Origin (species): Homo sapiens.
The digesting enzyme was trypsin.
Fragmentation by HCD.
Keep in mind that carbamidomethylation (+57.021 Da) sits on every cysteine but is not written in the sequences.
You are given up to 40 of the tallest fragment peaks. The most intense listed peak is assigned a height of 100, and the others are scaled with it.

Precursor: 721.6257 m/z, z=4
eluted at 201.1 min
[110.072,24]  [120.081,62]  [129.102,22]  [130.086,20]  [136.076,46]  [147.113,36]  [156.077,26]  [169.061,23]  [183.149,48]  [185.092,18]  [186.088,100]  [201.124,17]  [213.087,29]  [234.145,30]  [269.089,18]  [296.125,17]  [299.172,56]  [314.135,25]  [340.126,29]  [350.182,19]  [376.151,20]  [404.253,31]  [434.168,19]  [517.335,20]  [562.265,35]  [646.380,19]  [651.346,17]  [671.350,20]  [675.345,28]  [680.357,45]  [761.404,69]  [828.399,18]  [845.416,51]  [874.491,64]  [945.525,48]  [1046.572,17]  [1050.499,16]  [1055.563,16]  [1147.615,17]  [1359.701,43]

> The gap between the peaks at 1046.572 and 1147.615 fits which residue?
The step is 101.043; threonine (T) has residue mass 101.048 and matches it.

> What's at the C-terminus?
Lysine, written K.

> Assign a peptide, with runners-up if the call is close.
GQILTM[+15.9949]ANPIIGNGGAPDTTALDELGLSK [firm]

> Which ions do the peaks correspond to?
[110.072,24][unknown]  [120.081,62][unknown]  [129.102,22][y1-H2O]  [130.086,20][y1-NH3]  [136.076,46][unknown]  [147.113,36][y1]  [156.077,26][unknown]  [169.061,23][b2-NH3]  [183.149,48][unknown]  [185.092,18][int PD-CO]  [186.088,100][b2]  [201.124,17][int LS]  [213.087,29][int PD]  [234.145,30][y2]  [269.089,18][unknown]  [296.125,17][int PDT-H2O]  [299.172,56][b3]  [314.135,25][int PDT]  [340.126,29][unknown]  [350.182,19][unknown]  [376.151,20][unknown]  [404.253,31][y4]  [434.168,19][int TM[+15.9949]AN]  [517.335,20][y5]  [562.265,35][unknown]  [646.380,19][y6]  [651.346,17][unknown]  [671.350,20][y13-H2O++]  [675.345,28][unknown]  [680.357,45][y13++]  [761.404,69][y7]  [828.399,18][b8-NH3]  [845.416,51][b8]  [874.491,64][y8]  [945.525,48][y9]  [1046.572,17][y10]  [1050.499,16][unknown]  [1055.563,16][b10]  [1147.615,17][y11]  [1359.701,43][y13]

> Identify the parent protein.
Carbamoyl-phosphate synthase [ammonia], mitochondrial (CPS1, P31327), residues 91 to 119.

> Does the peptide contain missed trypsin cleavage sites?
None were missed.

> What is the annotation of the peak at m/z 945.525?
The peak at m/z 945.525 is the ion y9, which here means the last 9 residues (ALDELGLSK), charge 1+.

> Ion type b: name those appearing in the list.
b2, b3, b8 and b10.